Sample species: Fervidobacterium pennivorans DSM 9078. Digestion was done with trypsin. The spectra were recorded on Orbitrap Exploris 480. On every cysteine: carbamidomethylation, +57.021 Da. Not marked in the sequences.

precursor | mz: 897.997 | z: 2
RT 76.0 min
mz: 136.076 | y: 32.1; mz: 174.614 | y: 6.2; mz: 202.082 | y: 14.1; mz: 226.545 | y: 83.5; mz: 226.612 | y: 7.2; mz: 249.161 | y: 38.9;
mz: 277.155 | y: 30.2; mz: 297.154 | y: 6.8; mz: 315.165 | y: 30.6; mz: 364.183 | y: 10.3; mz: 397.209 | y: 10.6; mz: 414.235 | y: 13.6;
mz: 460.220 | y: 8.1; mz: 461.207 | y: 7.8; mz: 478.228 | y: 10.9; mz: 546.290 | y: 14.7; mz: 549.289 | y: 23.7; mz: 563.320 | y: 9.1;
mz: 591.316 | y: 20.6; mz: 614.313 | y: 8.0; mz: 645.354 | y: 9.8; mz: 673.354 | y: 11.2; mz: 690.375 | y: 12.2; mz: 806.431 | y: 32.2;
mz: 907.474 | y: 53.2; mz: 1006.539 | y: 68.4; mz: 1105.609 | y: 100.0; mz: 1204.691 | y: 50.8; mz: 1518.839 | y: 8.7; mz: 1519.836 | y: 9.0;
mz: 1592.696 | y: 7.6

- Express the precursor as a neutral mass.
  First m/z − 1.00728, then × 2: 1793.979 Da.

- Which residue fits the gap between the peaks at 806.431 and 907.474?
  Between the peaks lies a gap of 101.043, matching threonine (T), for which the residue mass is 101.048.

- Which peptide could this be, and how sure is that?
  YLSNLVVVTGTVSSVEK
Probability correct: 99%

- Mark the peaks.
  y11 (1105.609) | y10 (1006.539) | y9 (907.474) | y12 (1204.691) | a2 (249.161) | y8 (806.431) | Y immonium (136.076) | internal-LSN (315.165) | b2 (277.155) | y5 (549.289) | b5 (591.316) | internal-SN (202.082) | internal-SNLV (414.235) | b6 (690.375) | b6-NH3 (673.354) | b4 (478.228) | b3 (364.183) | a5 (563.320) | b15 (1519.836) | y15 (1518.839) | b4-H2O (460.220) | b4-NH3 (461.207) | internal-LSN-H2O (297.154)

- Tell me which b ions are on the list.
  b2, b3, b4, b5, b6 and b15.

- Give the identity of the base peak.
  That peak, m/z 1105.609, is y11: the last 11 residues (VVTGTVSSVEK), charge 1+.

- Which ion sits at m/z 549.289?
  The peak at m/z 549.289 is y5: the last 5 residues (SSVEK), charge 1+.

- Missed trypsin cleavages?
  No, none.